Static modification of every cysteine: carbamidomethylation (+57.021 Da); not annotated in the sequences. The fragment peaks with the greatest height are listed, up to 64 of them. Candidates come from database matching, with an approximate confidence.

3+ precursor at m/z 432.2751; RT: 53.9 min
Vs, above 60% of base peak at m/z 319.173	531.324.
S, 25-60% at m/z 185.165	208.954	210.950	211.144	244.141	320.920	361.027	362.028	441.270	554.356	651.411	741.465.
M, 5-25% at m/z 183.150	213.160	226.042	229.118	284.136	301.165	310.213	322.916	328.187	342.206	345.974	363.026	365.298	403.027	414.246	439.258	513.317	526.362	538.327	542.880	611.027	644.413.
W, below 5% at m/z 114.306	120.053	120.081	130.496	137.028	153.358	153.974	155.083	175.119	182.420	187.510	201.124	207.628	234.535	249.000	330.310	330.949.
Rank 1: VILDLPLVIGSR
Probability correct: 99%
PTMs: none | Formula: C60H107N15O16 | Calculated monoisotopic mass: 1293.8020 Da | Precursor mass error: +1.1 ppm | Source protein: Thioredoxin-interacting protein (TXNIP, Q9H3M7) | Location: 288-299 | Organism: Homo sapiens | Precursor neutral mass: 1293.803 Da | Order not shown by the fragments: V1-I2, L3-D4, V8-I9, G10-S11
Peak annotations: y1 = 175.119, int LP-CO = 183.150, a2 = 185.165, int LD-CO = 201.124, y4-H2O²⁺ = 207.628, int LP = 211.144, b2 = 213.160, int LD = 229.118, y2-H2O = 244.141, y3-H2O = 301.165, int PLV = 310.213, y3 = 319.173, y4-H2O = 414.246, int LDLP = 439.258, b4 = 441.270, y5-H2O = 513.317, a5 = 526.362, y5 = 531.324, b5 = 554.356, y6 = 644.413, b6 = 651.411, y7 = 741.465

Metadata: The sample was obtained from Homo sapiens. Protease for the digest: trypsin. Precursors were fragmented using HCD.